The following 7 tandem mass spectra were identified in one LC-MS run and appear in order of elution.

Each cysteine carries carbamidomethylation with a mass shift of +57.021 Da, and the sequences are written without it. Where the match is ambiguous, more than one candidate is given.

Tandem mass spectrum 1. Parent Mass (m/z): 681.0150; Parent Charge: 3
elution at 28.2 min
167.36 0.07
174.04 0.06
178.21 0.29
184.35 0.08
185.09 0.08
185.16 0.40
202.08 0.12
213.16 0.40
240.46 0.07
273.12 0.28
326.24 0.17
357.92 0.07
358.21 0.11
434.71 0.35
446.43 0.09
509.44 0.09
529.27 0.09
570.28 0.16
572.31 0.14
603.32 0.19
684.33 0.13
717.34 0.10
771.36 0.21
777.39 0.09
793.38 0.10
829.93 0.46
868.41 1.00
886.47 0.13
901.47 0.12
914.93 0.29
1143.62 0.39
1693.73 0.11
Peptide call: IVLMSDGKETVPSNPDNPK (0.90)
Modifications: none | Monoisotopic mass: 2040.0198 Da | Precursor mass error: +1.7 ppm | Matched intensity: 54%
Annotation:
PS internal: 185.09
a_2: 185.16
SN internal: 202.08
b_2: 213.16
b_3: 326.24
y_3: 358.21
y_8++: 434.71
b_10-NH3++: 529.27
y_5: 570.28
y_6: 684.33
y_7: 771.36
y_8: 868.41
y_17++: 914.93

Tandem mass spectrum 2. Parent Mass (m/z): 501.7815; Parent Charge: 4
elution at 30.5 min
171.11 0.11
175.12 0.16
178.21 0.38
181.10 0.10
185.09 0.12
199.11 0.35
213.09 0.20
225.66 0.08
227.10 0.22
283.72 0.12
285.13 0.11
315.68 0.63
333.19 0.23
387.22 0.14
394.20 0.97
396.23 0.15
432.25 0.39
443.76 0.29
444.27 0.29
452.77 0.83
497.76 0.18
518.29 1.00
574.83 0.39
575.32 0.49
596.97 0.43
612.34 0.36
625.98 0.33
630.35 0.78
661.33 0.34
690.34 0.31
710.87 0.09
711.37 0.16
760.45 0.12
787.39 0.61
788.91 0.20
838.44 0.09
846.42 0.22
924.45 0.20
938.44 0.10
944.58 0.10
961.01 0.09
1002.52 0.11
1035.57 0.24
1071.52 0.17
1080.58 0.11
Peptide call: VVRHPTTLMLPEPTVASR (0.90)
Modifications: none | Monoisotopic mass: 2003.0986 Da | Precursor mass error: -0.9 ppm | Matched intensity: 51% | From protein: GDP-mannose-dependent alpha-(1-6)-phosphatidylinositol monomannoside mannosyltransferase (pimB, A0R043)
Annotation:
VA internal: 171.11
y_1: 175.12
PT-H2O internal: 181.10
PT internal: 199.11
PE internal: 227.10
y_6++: 315.68
y_3: 333.19
b_7-H2O++: 387.22
b_7++: 396.23
y_4: 432.25
b_8-H2O++: 443.76
b_8-H2O++ iso1: 444.27
b_8++: 452.77
b_9++: 518.29
b_10++: 574.83
y_6-H2O: 612.34
y_6: 630.35
y_8-H2O: 838.44
b_9: 1035.57
Probable second peptide in the scan: KSPDGVVHLFHPDTGERI, 4+, precursor 501.76. Ions: y_5 575.32, y_6 690.34, y_7 787.39, y_8 924.45, y_9 1071.52, b_10 1080.58

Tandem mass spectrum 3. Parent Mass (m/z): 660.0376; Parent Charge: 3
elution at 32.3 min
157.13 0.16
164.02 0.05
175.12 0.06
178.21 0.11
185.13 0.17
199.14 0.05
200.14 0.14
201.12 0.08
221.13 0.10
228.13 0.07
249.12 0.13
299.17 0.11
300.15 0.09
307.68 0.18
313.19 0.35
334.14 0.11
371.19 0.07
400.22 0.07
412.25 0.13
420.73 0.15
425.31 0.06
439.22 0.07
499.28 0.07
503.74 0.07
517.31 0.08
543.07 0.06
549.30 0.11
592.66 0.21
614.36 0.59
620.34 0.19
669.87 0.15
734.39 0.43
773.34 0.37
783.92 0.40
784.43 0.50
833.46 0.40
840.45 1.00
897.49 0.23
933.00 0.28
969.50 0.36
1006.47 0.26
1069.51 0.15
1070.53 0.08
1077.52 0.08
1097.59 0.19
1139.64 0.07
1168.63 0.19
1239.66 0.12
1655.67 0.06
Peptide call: IAQVVEVAAKEPEPSAAIR (0.99)
Modifications: none | Monoisotopic mass: 1977.0895 Da | Precursor mass error: +0.7 ppm | Matched intensity: 76% | From protein: Uncharacterized oxidoreductase MSMEG_1603/MSMEI_1564 (MSMEG_1603, A0QSU4)
Annotation:
a_2: 157.13
y_1: 175.12
b_2: 185.13
VV internal: 199.14
AK internal: 200.14
QV internal: 228.13
y_6-NH3++: 299.17
EVA internal: 300.15
y_6++: 307.68
b_3: 313.19
EVAA internal: 371.19
AAKE internal: 400.22
b_4: 412.25
y_8++: 420.73
y_5: 517.31
y_10++: 549.30
y_6: 614.36
y_12++: 620.34
y_13++: 669.87
y_14++: 734.39
y_15++: 783.92
y_15++ iso1: 784.43
y_16++: 833.46
y_8: 840.45
y_17++: 897.49
y_18++: 933.00
y_9: 969.50
y_10: 1097.59
y_11: 1168.63
y_12: 1239.66

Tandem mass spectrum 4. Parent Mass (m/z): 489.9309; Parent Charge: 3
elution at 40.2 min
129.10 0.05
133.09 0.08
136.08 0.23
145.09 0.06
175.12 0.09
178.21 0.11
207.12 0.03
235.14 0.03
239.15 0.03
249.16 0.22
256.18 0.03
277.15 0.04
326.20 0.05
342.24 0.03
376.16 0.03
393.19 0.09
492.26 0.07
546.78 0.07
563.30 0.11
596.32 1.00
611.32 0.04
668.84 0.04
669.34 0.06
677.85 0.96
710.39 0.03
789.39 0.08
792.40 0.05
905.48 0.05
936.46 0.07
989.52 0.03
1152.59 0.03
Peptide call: IYVRFPEAVSMR (0.99)
Modifications: none | Monoisotopic mass: 1466.7704 Da | Precursor mass error: +0.3 ppm | Matched intensity: 84% | From protein: Acyltransferase plsB1 (MSMEI_4586, I7FQL6)
Annotation:
imm Y: 136.08
y_1: 175.12
a_2: 249.16
VR internal: 256.18
b_2: 277.15
y_3-NH3: 376.16
y_3: 393.19
y_4: 492.26
y_9++: 546.78
y_5: 563.30
y_10++: 596.32
y_11-H2O++: 668.84
y_11-NH3++: 669.34
y_11++: 677.85
y_7: 789.39
b_7: 905.48
y_8: 936.46

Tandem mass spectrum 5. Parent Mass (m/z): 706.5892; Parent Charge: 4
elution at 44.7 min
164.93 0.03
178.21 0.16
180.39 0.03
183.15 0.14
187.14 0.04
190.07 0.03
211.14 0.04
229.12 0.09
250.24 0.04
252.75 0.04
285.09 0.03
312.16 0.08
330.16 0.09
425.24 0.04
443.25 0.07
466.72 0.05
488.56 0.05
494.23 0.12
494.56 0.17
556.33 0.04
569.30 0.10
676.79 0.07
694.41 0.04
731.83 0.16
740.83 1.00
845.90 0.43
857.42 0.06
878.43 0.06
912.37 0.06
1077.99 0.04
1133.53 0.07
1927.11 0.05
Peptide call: IDTLLDEGFEPIPSDRPDEDSPTHK (0.90)
Modifications: none | Monoisotopic mass: 2822.3246 Da | Precursor mass error: +1.1 ppm | Matched intensity: 77% | From protein: Uncharacterized protein (MSMEI_0359, I7F5F2)
Annotation:
PI-CO internal: 183.15
PI internal: 211.14
b_2: 229.12
b_3-H2O: 312.16
b_3: 330.16
b_4-H2O: 425.24
b_4: 443.25
y_13+++: 494.23
y_13+++ iso1: 494.56
b_5: 556.33
y_5: 569.30
y_13-H2O++: 731.83
y_13++: 740.83
y_15++: 845.90
b_8: 857.42
b_10: 1133.53

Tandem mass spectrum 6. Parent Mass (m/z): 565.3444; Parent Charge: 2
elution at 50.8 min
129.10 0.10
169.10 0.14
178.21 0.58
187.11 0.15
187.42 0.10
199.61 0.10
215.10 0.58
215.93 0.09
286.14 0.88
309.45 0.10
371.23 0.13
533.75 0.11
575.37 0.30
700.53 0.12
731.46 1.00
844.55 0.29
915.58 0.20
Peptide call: VDALGVTTLLK (0.90)
Modifications: none | Monoisotopic mass: 1128.6754 Da | Precursor mass error: -1.0 ppm | Matched intensity: 73% | From protein: Trehalose monomycolate exporter MmpL3 (mmpL3, A0QP27)
Annotation:
y_1-H2O: 129.10
a_2: 187.11
b_2: 215.10
b_3: 286.14
LGVT internal: 371.23
y_5: 575.37
y_7: 731.46
y_8: 844.55
y_9: 915.58

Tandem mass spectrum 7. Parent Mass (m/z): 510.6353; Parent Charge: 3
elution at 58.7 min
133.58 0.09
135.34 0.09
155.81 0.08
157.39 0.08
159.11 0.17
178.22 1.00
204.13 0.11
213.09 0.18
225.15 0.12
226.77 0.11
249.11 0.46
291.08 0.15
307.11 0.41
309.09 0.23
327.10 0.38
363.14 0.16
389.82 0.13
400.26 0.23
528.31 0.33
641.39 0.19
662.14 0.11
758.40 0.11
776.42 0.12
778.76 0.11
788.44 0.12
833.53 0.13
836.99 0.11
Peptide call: VLTYAEVILGAPVGK (0.90)
Modifications: none | Monoisotopic mass: 1528.8865 Da | Precursor mass error: -1.6 ppm | Matched intensity: 20% | From protein: 2,4-dienoyl-coA reductase (MSMEG_5124, A0R2I2)
Annotation:
y_2: 204.13
y_4: 400.26
y_6: 528.31
y_7: 641.39
b_7-H2O: 758.40
b_7: 776.42

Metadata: Taxon: Mycolicibacterium smegmatis. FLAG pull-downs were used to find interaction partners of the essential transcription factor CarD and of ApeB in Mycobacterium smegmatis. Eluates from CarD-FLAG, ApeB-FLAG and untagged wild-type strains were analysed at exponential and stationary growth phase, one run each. Experimental condition: material: cells; genotype: wild type (untagged); time: stationary phase (24 h); medium: Middlebrook 7H9 with 0.2% glycerol and 0.05% Tween 80; extract: anti-FLAG immunoprecipitation eluate. Digested with trypsin. Tandem mass spectra were obtained on Orbitrap Fusion Lumos by means of HCD fragmentation.